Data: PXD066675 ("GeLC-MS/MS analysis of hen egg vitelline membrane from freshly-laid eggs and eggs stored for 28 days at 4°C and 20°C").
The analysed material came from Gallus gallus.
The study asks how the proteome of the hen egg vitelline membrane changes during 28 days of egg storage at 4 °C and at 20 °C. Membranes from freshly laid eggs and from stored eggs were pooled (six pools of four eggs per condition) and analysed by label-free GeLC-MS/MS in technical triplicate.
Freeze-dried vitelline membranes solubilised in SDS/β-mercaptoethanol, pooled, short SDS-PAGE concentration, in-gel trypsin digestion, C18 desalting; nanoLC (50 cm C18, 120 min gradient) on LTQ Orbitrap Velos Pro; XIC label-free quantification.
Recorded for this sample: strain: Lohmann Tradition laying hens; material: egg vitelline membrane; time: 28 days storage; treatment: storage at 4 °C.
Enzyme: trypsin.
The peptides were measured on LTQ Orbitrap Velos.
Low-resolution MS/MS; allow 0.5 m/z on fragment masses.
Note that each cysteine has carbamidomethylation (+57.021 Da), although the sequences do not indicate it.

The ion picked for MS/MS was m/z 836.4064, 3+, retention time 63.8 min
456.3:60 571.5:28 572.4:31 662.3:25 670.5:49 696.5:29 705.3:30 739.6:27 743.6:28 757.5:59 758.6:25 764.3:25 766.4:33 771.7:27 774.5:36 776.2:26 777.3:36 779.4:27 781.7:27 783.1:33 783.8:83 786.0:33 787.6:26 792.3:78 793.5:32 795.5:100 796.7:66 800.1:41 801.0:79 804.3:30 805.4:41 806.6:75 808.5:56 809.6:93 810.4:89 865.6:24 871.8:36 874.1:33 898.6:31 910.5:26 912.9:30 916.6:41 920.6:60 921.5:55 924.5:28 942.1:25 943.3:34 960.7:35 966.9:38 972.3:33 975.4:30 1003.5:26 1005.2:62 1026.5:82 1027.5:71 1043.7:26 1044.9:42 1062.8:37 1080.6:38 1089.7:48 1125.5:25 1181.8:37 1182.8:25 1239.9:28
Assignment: LNRNPTIDGEESTCYSVDPVLK
ID confidence: 99%
Modifications: only the fixed ones | Mass error: -1.4 ppm | Bond coverage: 10 of 21 | Taxon: Gallus gallus | Measured neutral mass: 2506.197 Da | Order taken from the database: L1-R3, N4-T6, I7-D8, E10-T13, P19-K22
Marked peaks:
mz,ion
456.3,y_4
571.5,y_5
670.5,y_6
757.5,y_7
920.6,y_8
1080.6,y_9
764.3,y_13++
792.3,y_14++
1062.8,y_19++
696.5,b_6
924.5,b_8
1026.5,b_18++
739.6,y_7-H2O
910.5,b_16-H2O++
758.6,y_7 M+1